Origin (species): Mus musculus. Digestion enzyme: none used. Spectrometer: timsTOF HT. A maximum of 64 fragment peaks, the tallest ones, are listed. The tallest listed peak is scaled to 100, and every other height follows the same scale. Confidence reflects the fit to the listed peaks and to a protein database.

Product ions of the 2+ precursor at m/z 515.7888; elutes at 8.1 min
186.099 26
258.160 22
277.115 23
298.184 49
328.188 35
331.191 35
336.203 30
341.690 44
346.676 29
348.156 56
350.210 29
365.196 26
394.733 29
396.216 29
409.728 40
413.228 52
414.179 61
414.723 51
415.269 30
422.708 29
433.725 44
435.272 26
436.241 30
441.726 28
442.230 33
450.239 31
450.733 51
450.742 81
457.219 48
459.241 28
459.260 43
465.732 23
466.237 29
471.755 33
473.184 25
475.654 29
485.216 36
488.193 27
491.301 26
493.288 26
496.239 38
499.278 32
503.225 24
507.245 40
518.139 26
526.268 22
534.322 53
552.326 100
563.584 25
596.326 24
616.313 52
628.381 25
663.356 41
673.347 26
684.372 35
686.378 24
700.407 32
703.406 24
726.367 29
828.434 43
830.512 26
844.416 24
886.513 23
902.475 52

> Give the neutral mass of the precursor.
The expression (m/z − 1.00728) × 2 evaluates to 1029.563 Da.

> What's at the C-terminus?
The residue is leucine or isoleucine (L/I).

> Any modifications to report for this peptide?
No modifications to list.

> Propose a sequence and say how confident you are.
{"KGTKHFEAL": "98%"}

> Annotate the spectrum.
341.690 is b6-NH3++, 348.156 is internal FEA, 413.228 is internal KHF, 414.179 is internal HFE, 414.723 is b7++, 415.269 is b4, 441.726 is b8-NH3++, 450.239 is b8++, 485.216 is internal HFEA, 534.322 is b5-H2O, 552.326 is b5, 616.313 is y5, 828.434 is b7, 902.475 is y8

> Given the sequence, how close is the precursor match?
The calculated m/z is 515.7876, so the error is +2.2 ppm.